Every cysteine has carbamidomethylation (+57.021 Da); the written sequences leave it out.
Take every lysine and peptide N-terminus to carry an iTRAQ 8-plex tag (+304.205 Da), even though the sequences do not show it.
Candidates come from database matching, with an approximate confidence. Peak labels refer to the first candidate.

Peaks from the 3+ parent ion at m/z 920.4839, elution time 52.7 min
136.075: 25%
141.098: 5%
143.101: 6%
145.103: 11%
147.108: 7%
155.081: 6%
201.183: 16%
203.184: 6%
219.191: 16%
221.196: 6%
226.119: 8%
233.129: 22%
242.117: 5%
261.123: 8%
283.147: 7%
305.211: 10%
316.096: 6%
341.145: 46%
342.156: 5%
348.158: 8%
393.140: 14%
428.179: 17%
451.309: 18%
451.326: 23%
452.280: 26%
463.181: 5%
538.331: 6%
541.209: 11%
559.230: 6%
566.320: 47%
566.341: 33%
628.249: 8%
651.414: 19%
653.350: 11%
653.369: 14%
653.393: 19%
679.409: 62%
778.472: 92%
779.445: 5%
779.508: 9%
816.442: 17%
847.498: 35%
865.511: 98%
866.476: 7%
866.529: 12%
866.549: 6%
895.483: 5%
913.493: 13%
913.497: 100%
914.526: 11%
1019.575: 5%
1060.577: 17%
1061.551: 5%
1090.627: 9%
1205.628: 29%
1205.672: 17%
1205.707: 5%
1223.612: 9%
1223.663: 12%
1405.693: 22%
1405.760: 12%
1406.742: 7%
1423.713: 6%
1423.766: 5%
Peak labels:
ion	m/z
y1+ +K	451.33
y2+ +D	566.34
y3+ +S	653.37
y4+ +Y	816.44
y5+ +P	913.49
y6+ +F	1060.58
y7+ +Y	1223.61
y9+ +SI	1423.77
b1+ +F	452.28
b2+ +N	566.32
b3+ +I	679.41
b4+ +V	778.47
b5+ +S	865.51
b7+ +PG	1019.58
b8+ +A	1090.63
b9+ +D	1205.63
b11+ +MS	1423.71
y5-H2O+	895.48
y9-NH3+	1406.74
b5-H2O+	847.50
b11-H2O+	1405.69
a2+	538.33
a3+	651.41
int PG	155.08
int PGA	226.12
int PY-CO	233.13
int PY	261.12
int PGAD	341.15
int PYSD	463.18
imm. Y	136.08
tag ion	305.21
Shortlist:
1. FNIVSPGADMSIYFPYSDK: secure
Modified residues: only the fixed ones
Calculated monoisotopic mass: 2758.4138 Da
Share of listed intensity explained: 64%
Backbone bonds with an ion: 17 of 18
Measured neutral mass: 2758.430 Da
Residues the ladder does not order: P6-G7

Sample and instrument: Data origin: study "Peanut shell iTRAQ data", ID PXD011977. Sample: Arachis hypogaea. Sample details: run type: fraction series; material: shell; extract: high-pH reversed-phase peptide fraction; itraq channels: mixed treatment conditions. The digest was prepared with trypsin. The data come from TripleTOF 5600.